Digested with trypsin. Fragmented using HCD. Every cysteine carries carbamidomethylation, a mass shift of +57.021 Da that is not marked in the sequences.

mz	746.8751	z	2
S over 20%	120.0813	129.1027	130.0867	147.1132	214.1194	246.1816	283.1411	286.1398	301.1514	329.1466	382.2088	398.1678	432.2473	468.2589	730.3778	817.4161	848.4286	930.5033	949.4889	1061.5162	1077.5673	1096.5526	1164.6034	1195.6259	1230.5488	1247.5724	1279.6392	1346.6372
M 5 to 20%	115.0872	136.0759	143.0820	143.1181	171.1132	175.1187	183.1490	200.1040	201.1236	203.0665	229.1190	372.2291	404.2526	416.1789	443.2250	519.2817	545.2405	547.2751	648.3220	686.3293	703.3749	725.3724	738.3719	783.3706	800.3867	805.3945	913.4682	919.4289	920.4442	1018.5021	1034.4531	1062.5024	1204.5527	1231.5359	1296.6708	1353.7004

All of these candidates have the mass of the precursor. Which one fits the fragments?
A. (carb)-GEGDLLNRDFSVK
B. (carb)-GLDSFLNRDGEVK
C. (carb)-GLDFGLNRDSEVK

B, (carb)-GLDSFLNRDGEVK.

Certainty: confident, 99%
Ions assigned: 120.08 -> Imm-F | 129.10 -> y1-H2O | 130.09 -> y1-NH3 | 147.11 -> y1 | 201.12 -> int LD-CO | 203.07 -> int DS | 214.12 -> b2 | 229.12 -> int LD | 246.18 -> y2 | 286.14 -> int GEV | 301.15 -> a3 | 329.15 -> b3 | 398.17 -> b4-H2O | 416.18 -> b4 | 432.25 -> y4 | 545.24 -> b5-H2O | 547.28 -> y5 | 703.37 -> y6 | 800.39 -> y7-NH3 | 817.42 -> y7 | 913.47 -> y8-NH3 | 930.50 -> y8 | 1077.57 -> y9 | 1164.60 -> y10 | 1230.55 -> b11-NH3 | 1247.57 -> b11 | 1279.64 -> y11 | 1346.64 -> b12